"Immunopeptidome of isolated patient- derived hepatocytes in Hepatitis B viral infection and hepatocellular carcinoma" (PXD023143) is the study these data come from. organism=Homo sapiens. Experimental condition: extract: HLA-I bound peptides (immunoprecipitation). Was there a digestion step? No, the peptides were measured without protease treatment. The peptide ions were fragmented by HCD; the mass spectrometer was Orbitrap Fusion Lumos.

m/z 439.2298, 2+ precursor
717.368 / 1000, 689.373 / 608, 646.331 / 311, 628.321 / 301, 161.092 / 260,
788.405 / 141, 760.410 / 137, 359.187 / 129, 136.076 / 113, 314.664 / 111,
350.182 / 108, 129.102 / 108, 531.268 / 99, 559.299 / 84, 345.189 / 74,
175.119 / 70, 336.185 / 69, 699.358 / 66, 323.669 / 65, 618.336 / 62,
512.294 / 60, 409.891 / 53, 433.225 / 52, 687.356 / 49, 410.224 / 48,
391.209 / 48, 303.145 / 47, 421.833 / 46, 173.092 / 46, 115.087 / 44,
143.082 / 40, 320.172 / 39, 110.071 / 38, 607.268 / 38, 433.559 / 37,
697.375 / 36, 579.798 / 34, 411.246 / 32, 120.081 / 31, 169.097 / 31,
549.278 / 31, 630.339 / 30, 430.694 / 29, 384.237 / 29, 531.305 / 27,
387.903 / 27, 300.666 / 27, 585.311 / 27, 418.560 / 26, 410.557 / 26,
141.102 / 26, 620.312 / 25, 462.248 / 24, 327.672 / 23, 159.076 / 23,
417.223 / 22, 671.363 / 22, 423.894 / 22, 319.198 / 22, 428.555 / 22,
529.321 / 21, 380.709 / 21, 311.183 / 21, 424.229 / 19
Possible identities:
1) YRAPASAAA (confidence 99%)
PTMs: none
Formula: C38H60N12O12
Precursor mass error: -0.4 ppm
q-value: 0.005
Observed mass: 876.445 Da
Residues the ladder does not order: Y1-R2, P4-A5
Peak assignments: 136.08 (imm. Y) | 141.10 (int. AP-CO) | 143.08 (y2-H2O) | 159.08 (int. AS) | 161.09 (y2) | 169.10 (int. AP) | 303.15 (b2-NH3) | 314.66 (b6-H2O^2+) | 320.17 (b2) | 323.67 (b6^2+) | 350.18 (b7-H2O^2+) | 359.19 (b7^2+) | 391.21 (b3) | 531.31 (a5) | 559.30 (b5) | 618.34 (a6) | 628.32 (b6-H2O) | 646.33 (b6) | 689.37 (a7) | 699.36 (b7-H2O) | 717.37 (b7) | 760.41 (a8) | 788.41 (b8)